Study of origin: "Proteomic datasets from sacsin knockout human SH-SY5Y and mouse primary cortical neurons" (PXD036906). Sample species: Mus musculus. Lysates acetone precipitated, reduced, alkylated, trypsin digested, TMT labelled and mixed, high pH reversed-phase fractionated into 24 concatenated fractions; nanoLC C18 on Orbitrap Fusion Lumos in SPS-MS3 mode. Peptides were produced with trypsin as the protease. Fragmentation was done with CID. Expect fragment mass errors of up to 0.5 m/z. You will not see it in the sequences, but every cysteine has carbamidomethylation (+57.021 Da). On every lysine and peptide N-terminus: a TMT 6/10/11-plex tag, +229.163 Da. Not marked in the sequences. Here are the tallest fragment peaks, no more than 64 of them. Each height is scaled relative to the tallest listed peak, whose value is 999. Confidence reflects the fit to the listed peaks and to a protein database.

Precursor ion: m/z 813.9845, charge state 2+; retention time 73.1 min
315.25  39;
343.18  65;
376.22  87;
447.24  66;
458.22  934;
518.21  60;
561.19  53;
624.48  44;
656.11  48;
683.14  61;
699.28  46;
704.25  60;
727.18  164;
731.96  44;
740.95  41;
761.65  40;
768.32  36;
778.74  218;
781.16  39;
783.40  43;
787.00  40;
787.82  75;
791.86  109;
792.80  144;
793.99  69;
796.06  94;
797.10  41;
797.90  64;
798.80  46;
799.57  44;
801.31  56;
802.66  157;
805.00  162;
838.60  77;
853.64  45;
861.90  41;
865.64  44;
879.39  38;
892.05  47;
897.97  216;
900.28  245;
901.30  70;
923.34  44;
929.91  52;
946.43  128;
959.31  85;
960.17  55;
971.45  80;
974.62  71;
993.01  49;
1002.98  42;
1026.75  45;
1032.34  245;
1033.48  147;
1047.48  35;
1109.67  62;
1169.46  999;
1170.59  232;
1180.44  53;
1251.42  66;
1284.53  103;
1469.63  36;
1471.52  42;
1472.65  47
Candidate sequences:
1) LDPTAPVWAAK (almost certain, 99%)
Modified residues: only the fixed ones; Calculated monoisotopic mass: 1625.9547 Da; Share of listed intensity explained: 53%; Bond coverage: 8 of 10; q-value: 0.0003; From protein: SH3 and multiple ankyrin repeat domains protein 3 (Shank3, Q4ACU6); Organism: Mus musculus; Measured neutral mass: 1625.954 Da; Order not fixed by the main ion series: P3-T4, P6-V7
What each peak is: 315.25 a(1); 343.18 b(1); 376.22 y(1); 447.24 y(2); 458.22 b(2); 518.21 y(3); 656.11 b(4); 699.28 a(5); 704.25 y(4); 727.18 b(5); 805.00 p-H2O(2+); 900.28 y(6); 901.30 y(6) 13C; 923.34 b(7); 971.45 y(7); 1169.46 y(9); 1170.59 y(9) 13C; 1180.44 b(9); 1251.42 b(10); 1284.53 y(10)